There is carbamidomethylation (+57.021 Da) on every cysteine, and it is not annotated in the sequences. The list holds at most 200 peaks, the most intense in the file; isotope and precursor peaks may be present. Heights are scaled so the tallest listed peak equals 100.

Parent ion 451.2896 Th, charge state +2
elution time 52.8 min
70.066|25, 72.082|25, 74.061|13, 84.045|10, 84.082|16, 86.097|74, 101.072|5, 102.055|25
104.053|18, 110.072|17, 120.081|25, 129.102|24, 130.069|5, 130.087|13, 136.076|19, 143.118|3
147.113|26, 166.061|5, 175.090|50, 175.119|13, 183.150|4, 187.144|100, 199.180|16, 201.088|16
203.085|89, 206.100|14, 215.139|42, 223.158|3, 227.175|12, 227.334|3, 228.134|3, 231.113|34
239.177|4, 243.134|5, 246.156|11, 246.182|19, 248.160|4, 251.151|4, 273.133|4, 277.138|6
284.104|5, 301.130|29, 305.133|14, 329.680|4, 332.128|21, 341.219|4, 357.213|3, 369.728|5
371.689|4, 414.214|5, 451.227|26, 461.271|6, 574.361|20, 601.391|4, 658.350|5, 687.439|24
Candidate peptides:
1. TLILNVTK	99%
PTMs: none
Molecular formula: C41H76N10O12
Precursor error: +0.3 ppm
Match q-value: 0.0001
Protein: Serine acetyltransferase (Pden_1293, A1B1K4)
Species: Paracoccus denitrificans
Precursor neutral mass: 900.565 Da
Order not fixed by the main ion series: T1-L2, N5-V6
Peak assignments: a2 187.144, immonium L/I 86.097, b2 215.139, y1 147.113, immonium V 72.082, y6 687.439, y1-H2O 129.102, y5 574.361, immonium K-NH3 84.082, a1 74.061, y1-NH3 130.087, y4 461.271, y2 248.160, internal-ILN 341.219

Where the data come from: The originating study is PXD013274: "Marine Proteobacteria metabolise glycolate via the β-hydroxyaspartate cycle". This one is from Paracoccus denitrificans PD1222. Recorded for this sample: strain: PD1222; material: cells; time: mid-exponential phase; extract: SDS lysate, tryptic peptides (SP3). Protease: trypsin. Analysis was carried out on Q Exactive.